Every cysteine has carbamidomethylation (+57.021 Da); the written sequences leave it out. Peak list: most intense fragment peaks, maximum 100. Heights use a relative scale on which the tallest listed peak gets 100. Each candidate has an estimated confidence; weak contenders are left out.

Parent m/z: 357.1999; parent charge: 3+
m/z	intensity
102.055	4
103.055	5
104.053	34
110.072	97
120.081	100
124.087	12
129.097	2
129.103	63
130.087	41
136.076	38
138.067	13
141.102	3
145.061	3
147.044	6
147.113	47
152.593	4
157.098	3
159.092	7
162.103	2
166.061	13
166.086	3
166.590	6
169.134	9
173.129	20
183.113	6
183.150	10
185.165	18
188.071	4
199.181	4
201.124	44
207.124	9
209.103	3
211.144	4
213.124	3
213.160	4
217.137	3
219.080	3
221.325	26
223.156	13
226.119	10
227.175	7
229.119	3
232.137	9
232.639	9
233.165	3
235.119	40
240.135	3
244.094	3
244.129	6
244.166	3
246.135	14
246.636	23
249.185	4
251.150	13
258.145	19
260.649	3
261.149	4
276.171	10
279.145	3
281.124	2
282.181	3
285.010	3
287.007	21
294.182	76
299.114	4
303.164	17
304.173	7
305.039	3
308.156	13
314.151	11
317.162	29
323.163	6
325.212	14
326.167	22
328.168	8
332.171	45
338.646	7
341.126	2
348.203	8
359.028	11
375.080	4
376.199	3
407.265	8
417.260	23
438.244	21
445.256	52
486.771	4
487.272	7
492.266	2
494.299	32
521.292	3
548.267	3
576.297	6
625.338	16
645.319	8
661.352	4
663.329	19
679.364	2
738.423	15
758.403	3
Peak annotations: y1 +K = 147.113; y2 +F = 294.182; y3 +I = 407.265; y4 +S = 494.299; y5 +M = 625.338; y6 +L = 738.423; y7²⁺ +H = 438.244; y8²⁺ +P = 486.771; b3 +PPH = 332.171; b3²⁺ = 166.590; b4 +L = 445.256; b5 +M = 576.297; b6 +S = 663.329; y1-H2O = 129.103; y1-NH3 = 130.087; y2-H2O = 276.171; b6-H2O = 645.319; b6-H2O²⁺ = 323.163; b7-H2O = 758.403; a3 = 304.173; a4 = 417.260; int(SI-CO) = 173.129; int(SI-H2O) = 183.113; int(SI) = 201.124; int(PH-CO) = 207.124; int(MS) = 219.080; int(HL-CO) = 223.156; int(PH) = 235.119; int(HL) = 251.150; int(PHL) = 348.203; int(PHLMSI) = 679.364; immonium M = 104.053; immonium H = 110.072; immonium F = 120.081
Top candidate: PPHLMSIFK
Confidence: firm
Modifications: none
Molecular formula: C51H80N12O11S
Calculated monoisotopic mass: 1068.5790 Da
Precursor error: -1.1 ppm
Matched intensity: 63%
Bonds covered: 8 of 8
From protein: Villin-1 (VIL1, P09327)
Residues: 485-493
Precursor neutral mass: 1068.578 Da
Stretches of unproven order: none

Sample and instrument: Taxonomy: Homo sapiens. Conditions of this sample: material: kidney tissue; method: LC-MS/MS, Q Exactive HF. The data were collected using HCD fragmentation.